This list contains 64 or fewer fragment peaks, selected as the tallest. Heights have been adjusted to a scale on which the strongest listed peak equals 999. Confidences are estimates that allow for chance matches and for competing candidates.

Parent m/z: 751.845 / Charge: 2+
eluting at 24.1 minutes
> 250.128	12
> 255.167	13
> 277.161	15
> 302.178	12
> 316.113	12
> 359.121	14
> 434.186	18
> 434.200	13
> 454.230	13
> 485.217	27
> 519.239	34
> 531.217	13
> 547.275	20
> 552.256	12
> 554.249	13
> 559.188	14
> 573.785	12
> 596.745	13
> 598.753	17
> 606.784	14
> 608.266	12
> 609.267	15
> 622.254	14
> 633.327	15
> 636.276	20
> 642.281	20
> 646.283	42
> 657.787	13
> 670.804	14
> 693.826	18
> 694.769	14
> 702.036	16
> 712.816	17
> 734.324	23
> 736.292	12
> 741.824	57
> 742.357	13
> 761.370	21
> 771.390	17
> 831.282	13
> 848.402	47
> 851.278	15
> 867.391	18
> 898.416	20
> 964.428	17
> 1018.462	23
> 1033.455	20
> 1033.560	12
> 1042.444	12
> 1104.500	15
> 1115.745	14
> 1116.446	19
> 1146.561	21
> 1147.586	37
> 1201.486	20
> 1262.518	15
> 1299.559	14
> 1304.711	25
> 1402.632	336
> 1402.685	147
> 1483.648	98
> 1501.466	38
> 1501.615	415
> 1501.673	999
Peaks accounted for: 434.186 [y4] | 547.275 [y5 +L] | 1018.462 [y9] | 1146.561 [y10 +K] | 573.785 [y10 2+] | 485.217 [b3 +LY(+79.97)K] | 1299.559 [b10] | 771.390 [y7-NH3]
Suggested sequence: LY(+79.97)KDDQLLDDGK
P(correct): 90%
Runners-up: none found
Modified residues: phosphorylation on Y2
Calculated monoisotopic mass: 1501.6702 Da
Explained intensity: 5%
Bonds covered: 5 of 11
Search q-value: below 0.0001
From protein: Elongin-B (ELOB, Q15370)
Position in protein: 44-55
Stretches of unproven order: L1-Y2, D4-L7, G11-K12

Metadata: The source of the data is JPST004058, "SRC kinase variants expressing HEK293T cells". The sample analysed here came from Homo sapiens. Sample conditions: strain: HEK293T; material: cell lysate; extract: TiO2 phosphopeptide enrichment. Enzymatic digestion was performed using trypsin.